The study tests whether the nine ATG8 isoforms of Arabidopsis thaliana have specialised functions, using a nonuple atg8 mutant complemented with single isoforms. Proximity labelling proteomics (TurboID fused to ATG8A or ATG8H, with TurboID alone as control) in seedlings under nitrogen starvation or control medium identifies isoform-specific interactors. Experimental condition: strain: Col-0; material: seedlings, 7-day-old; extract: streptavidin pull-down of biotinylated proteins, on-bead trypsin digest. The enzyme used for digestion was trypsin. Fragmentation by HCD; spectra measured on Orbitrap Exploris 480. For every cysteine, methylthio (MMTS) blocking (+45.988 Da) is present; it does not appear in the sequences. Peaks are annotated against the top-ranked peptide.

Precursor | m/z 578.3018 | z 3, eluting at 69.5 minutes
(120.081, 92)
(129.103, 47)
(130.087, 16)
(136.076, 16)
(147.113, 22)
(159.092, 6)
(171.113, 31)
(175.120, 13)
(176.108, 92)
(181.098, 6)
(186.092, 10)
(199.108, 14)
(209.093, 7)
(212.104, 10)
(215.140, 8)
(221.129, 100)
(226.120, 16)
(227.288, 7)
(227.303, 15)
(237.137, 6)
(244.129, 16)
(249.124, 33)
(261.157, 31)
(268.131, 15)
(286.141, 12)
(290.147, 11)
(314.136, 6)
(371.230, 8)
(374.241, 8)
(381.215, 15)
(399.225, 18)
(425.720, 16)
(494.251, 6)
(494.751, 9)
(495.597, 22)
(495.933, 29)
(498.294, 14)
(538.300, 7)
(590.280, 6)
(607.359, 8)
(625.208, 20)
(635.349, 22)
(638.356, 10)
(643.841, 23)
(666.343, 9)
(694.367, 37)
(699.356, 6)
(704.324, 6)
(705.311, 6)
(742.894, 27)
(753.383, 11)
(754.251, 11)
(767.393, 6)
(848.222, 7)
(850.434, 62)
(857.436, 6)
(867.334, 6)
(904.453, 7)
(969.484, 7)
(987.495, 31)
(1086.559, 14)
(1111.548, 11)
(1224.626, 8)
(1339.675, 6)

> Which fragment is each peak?
y1 = 147.113; y2 = 261.157; y3 = 374.241; y5 = 638.356; y6 = 753.383; y7 = 850.434; y7++ = 425.720; y8 = 987.495; y8++ = 494.251; y9 = 1086.559; y11++ = 643.841; y12++ = 694.367; y13++ = 742.894; y13+++ = 495.597; b2 = 249.124; y1-H2O = 129.103; y1-NH3 = 130.087; y2-NH3 = 244.129; y8-H2O = 969.484; a2 = 221.129; int. TP-CO = 171.113; int. TP-H2O = 181.098; int. TP = 199.108; int. VH = 237.137; int. PTS-H2O = 268.131; int. PTS = 286.141; int. PDT = 314.136; int. PTSI = 399.225; int. PTSIV = 498.294; int. PDTYL = 590.280; int. PTSIVH = 635.349; int. PDTYLN = 704.324; immonium F = 120.081; immonium Y = 136.076; y13+++ isotope = 495.933

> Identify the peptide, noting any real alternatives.
FTPTSIVHPDTYLNK
Conf.: 99%